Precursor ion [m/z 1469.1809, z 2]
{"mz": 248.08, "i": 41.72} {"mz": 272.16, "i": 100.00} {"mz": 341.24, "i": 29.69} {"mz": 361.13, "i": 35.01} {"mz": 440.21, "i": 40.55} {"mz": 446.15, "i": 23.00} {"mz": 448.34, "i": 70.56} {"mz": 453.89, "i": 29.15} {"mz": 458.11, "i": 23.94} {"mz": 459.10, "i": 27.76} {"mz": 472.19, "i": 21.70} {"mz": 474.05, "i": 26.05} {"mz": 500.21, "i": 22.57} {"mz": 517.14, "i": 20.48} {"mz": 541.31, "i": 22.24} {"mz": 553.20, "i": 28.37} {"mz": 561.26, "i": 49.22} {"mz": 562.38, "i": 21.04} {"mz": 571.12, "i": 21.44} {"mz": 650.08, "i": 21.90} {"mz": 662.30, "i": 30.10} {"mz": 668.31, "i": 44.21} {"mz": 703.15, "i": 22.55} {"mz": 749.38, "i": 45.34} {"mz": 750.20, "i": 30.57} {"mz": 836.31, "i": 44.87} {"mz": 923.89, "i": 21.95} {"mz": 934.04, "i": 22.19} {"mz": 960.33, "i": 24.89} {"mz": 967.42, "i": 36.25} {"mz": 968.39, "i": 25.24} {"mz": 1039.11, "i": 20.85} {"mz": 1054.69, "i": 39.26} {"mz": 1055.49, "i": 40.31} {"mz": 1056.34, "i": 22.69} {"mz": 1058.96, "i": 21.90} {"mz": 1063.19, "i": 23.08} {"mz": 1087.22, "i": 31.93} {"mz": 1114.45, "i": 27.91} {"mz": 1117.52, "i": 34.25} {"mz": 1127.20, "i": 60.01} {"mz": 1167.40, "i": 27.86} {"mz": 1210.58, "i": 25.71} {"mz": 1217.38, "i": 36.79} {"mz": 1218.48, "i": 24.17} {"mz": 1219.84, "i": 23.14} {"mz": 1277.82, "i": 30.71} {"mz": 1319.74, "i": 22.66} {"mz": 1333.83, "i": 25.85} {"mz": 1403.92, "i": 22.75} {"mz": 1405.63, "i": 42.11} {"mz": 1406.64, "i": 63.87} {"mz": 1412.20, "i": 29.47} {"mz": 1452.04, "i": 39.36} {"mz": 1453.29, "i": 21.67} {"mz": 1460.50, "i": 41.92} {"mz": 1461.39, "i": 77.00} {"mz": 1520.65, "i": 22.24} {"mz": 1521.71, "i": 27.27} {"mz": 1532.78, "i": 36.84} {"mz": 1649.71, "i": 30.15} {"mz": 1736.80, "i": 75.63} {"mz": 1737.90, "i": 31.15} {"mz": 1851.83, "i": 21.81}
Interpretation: DGVLDSVTD[Carbamidomethyl]QDSKDSTYSMSSTLSLTK 35% or DGVLDSVTDQD[Carbamidomethyl]SKDSTYSMSSTLSLTK 20% or DGVLDSVTDQDSK[Carbamidomethyl]DSTYSMSSTLSLTK 15%
Assignments for the first candidate: b3 (272.16) | y4 (448.34) | y5 (561.26) | y7 (749.38) | y8 (836.31) | b7-H2O (668.31) | y13 (1405.63) | prec-H2O++ (1460.50) | y2 (248.08) | y10 (1054.69) | b14 (1532.78) | y11 (1217.38) | y9 (967.42) | y3 (361.13) | b10 (1087.22) | y6 (662.30) | y24++ (1333.83) | y22-H2O++ (1210.58) | y9 M+1 (968.39) | y11 M+1 (1218.48) | y22++ (1219.84) | b5 (500.21) | y13++ (703.15) | y14 (1520.65) | a5 (472.19) | y5 M+1 (562.38)

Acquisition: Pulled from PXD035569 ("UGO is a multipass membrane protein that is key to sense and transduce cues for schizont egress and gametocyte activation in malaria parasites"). Taxon: Plasmodium berghei ANKA. Co-immunoprecipitation from purified gametocytes, on-bead trypsin digestion; nanoLC (Easy nLC1200) ESI-MS/MS on Orbitrap Fusion Lumos, data-dependent acquisition, MS1 at 120000 resolution, 3 s cycle. Sample details: strain: ANKA; material: purified gametocytes; extract: co-immunoprecipitation, on-bead trypsin digest. Cleaved with trypsin. MS used: Orbitrap Fusion Lumos. The fragment scans are low resolution (about ±0.5 m/z).